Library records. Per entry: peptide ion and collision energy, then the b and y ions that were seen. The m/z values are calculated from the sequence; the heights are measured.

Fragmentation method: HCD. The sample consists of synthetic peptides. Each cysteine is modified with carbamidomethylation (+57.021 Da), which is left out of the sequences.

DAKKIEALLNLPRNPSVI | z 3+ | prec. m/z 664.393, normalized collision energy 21
605.364: 100 = b_11^2
782.452: 90 = y_7
881.005: 90 = b_16^2
930.539: 58 = b_17^2
231.170: 38 = y_2
548.822: 29 = b_10^2
491.800: 24 = b_9^2
132.102: 24 = y_1
788.962: 19 = b_14^2
391.730: 16 = y_7^2
1009.579: 15 = y_9
415.255: 9 = y_4
895.536: 8 = y_8
1209.720: 7 = b_11
505.293: 6 = y_9^2
435.258: 6 = b_8^2
187.071: 5 = b_2
1096.636: 5 = b_10
982.593: 5 = b_9
448.272: 5 = y_8^2
869.509: 4 = b_8
561.835: 4 = y_10^2
685.388: 3 = b_6
685.399: 3 = y_6

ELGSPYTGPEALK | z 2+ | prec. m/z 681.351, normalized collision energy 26
975.515: 100 = y_9
488.261: 56 = y_9^2
1119.568: 27 = y_11
715.398: 26 = y_7
614.351: 20 = y_6
243.134: 14 = b_2
387.187: 13 = b_4
878.462: 9 = y_8
300.155: 6 = b_3
531.777: 6 = y_10^2
557.329: 5 = y_5
1062.547: 5 = y_10
147.113: 4 = y_1
260.197: 4 = y_2
331.234: 3 = y_3
616.830: 1 = y_12^2
1102.505: 1 = b_11
647.304: 1 = b_6
560.288: 1 = y_11^2
484.240: 1 = b_5
748.351: 1 = b_7
1215.589: 1 = b_12
805.373: 1 = b_8
439.735: 1 = y_8^2
1232.652: 1 = y_12

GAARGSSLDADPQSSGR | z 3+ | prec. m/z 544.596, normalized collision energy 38
631.316: 100 = y_6
316.162: 50 = y_6^2
406.204: 45 = y_4
1001.465: 39 = b_11
815.401: 36 = b_9
534.263: 29 = y_5
587.290: 17 = b_7
700.374: 17 = b_8
175.119: 11 = y_1
129.066: 9 = b_2
408.204: 7 = b_9^2
746.343: 7 = y_7
319.172: 7 = y_3
886.438: 6 = b_10
500.258: 6 = b_6
356.204: 5 = b_4
817.380: 5 = y_8
232.140: 4 = y_2

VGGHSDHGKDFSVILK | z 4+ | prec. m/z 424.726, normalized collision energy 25
532.943: 100 = y_15^3
513.935: 10 = y_14^3
572.330: 7 = y_10^2
612.773: 7 = b_12^2
147.113: 7 = y_1
260.197: 7 = y_2
373.281: 7 = y_3
494.928: 7 = y_13^3
673.359: 5 = y_12^2
662.307: 4 = b_13^2
420.231: 4 = y_11^3
472.349: 3 = y_4
503.800: 2 = y_9^2
559.381: 2 = y_5
821.477: 2 = y_7
157.097: 2 = b_2
718.849: 2 = b_14^2
517.263: 1 = b_15^3
381.889: 1 = y_10^3
408.851: 1 = b_12^3
449.242: 1 = y_12^3
706.450: 1 = y_6
187.144: 1 = y_3^2
495.723: 1 = b_10^2
553.237: 1 = b_6
438.210: 1 = b_5
569.257: 1 = b_11^2
379.841: 1 = b_11^3
629.843: 1 = y_11^2
441.874: 1 = b_13^3
479.569: 1 = b_14^3
411.242: 1 = y_7^2
277.122: 1 = b_6^2
351.178: 1 = b_4
353.729: 1 = y_6^2
236.678: 1 = y_4^2
475.289: 1 = y_8^2

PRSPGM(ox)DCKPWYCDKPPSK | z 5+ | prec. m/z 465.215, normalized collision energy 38
428.250: 100 = y_4
331.198: 60 = y_3
495.267: 59 = b_5
254.161: 47 = b_2
341.193: 39 = b_3
234.145: 39 = y_2
147.113: 28 = y_1
214.629: 19 = y_4^2
248.137: 12 = b_5^2
831.403: 12 = y_7
556.345: 10 = y_5
994.466: 9 = y_8
171.100: 8 = b_3^2
639.303: 8 = y_10^2
379.169: 8 = b_7^2
757.330: 7 = b_7
671.372: 7 = y_6
321.655: 6 = b_6^2
416.205: 5 = y_7^2
664.797: 4 = b_11^2
497.737: 4 = y_8^2
642.303: 3 = b_6
590.776: 3 = y_9^2
426.538: 3 = y_10^3
186.120: 3 = y_5^3
523.231: 3 = b_9^2
469.236: 3 = y_11^3
571.758: 2 = b_10^2
826.344: 2 = b_13^2
1180.546: 2 = y_9
1045.455: 2 = b_9
1277.598: 2 = y_10
127.584: 1 = b_2^2

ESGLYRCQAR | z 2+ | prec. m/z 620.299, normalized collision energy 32
555.777: 100 = y_9^2
175.119: 41 = y_1
534.245: 23 = y_4
1065.478: 16 = b_9
274.103: 12 = b_3
512.261: 7 = y_8^2
246.156: 7 = y_2
994.441: 6 = b_8
706.352: 6 = b_6
374.215: 5 = y_3
217.082: 5 = b_2
387.187: 4 = b_4
866.383: 3 = b_7
427.208: 2 = y_6^2
483.751: 2 = y_7^2
345.677: 2 = y_5^2
533.243: 2 = b_9^2
550.251: 1 = b_5
690.346: 1 = y_5
853.410: 1 = y_6
433.695: 1 = b_7^2
497.724: 1 = b_8^2

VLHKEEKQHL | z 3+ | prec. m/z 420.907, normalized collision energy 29
524.780: 100 = y_8^2
581.322: 39 = y_9^2
911.495: 14 = y_7
783.400: 12 = y_6
456.251: 9 = y_7^2
213.160: 8 = b_2
269.161: 5 = y_2

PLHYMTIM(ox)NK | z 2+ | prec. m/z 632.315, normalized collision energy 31
527.246: 100 = y_8^2
916.427: 38 = y_7
348.203: 34 = b_3
753.363: 28 = y_6
261.156: 21 = y_2
1053.486: 20 = y_8
147.113: 15 = y_1
622.323: 14 = y_5
408.191: 13 = y_3
583.788: 12 = y_9^2
211.144: 9 = b_2
511.266: 8 = b_4
521.275: 8 = y_4
743.354: 7 = b_6
1003.474: 4 = b_8
642.307: 4 = b_5
1166.570: 3 = y_9

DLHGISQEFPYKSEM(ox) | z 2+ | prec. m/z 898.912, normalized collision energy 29
770.339: 100 = y_6
784.856: 88 = y_13^2
366.177: 88 = b_3
423.199: 85 = b_4
1027.484: 73 = b_9
536.283: 68 = b_5
880.416: 62 = b_8
510.223: 42 = y_4
166.053: 38 = y_1
917.407: 31 = y_7
816.389: 28 = b_14^2
1261.541: 27 = y_10
382.128: 25 = y_3
841.398: 18 = y_14^2
623.315: 17 = b_6
1287.600: 16 = b_11
751.373: 15 = b_7
751.867: 15 = b_13^2
1431.646: 13 = y_12
673.286: 9 = y_5
295.096: 8 = y_2
1046.450: 8 = y_8
1415.695: 6 = b_12
1374.625: 5 = y_11
1174.509: 4 = y_9
562.772: 4 = b_10^2
514.246: 3 = b_9^2
644.304: 3 = b_11^2
229.118: 3 = b_2
716.327: 3 = y_12^2
1124.537: 3 = b_10
708.351: 2 = b_12^2

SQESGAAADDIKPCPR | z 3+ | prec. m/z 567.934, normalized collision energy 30
743.851: 100 = y_14^2
679.330: 82 = y_13^2
216.098: 71 = b_2
529.255: 51 = y_4
635.814: 45 = y_12^2
571.785: 27 = y_10^2
536.266: 19 = y_9^2
657.350: 18 = y_5
345.140: 17 = b_3
607.303: 15 = y_11^2
770.434: 12 = y_6
500.748: 11 = y_8^2
1071.525: 10 = y_9
885.461: 10 = y_7
175.119: 10 = y_1
1000.488: 9 = y_8
443.234: 6 = y_7^2
272.172: 5 = y_2

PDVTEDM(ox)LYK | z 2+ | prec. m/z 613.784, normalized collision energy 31
213.087: 100 = b_2
915.413: 44 = y_7
1129.508: 28 = y_9
1014.481: 27 = y_8
312.155: 26 = b_3
147.113: 23 = y_1
814.365: 15 = y_6
310.176: 13 = y_2
685.323: 12 = y_5
570.296: 11 = y_4
413.203: 7 = b_4
657.273: 5 = b_6
423.260: 5 = y_3
542.246: 3 = b_5